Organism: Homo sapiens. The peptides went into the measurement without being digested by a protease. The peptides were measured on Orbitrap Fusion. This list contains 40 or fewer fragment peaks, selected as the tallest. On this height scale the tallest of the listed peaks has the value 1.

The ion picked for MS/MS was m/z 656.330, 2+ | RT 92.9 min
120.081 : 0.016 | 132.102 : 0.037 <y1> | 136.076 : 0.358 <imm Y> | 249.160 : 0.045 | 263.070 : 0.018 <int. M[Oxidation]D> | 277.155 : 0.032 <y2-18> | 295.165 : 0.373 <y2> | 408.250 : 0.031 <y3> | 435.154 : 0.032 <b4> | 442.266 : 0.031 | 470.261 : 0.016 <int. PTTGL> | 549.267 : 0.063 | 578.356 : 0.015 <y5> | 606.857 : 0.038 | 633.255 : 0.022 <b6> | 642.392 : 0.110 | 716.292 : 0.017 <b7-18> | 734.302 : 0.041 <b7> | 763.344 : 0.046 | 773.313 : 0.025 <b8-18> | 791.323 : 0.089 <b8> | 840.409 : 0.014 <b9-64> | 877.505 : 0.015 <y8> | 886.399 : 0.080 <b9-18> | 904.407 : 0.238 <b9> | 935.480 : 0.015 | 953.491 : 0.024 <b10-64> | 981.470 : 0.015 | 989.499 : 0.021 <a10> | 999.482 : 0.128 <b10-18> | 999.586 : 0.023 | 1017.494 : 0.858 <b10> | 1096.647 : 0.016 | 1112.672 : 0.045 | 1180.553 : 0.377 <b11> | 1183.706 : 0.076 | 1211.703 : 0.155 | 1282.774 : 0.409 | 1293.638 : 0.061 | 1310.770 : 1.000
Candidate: ATM[Oxidation]DPTTGLIYI
Posterior probability: 99%
Molecular formula: C58H94N12O20S; Calculated monoisotopic mass: 1310.6428 Da; Share of listed intensity explained: 57%; Bond coverage: 7 of 11; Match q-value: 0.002; Protein: Beta-alanine-activating enzyme (AASDH, Q4L235); Residues: 860-871; Taxon: Homo sapiens; Observed mass: 1310.645 Da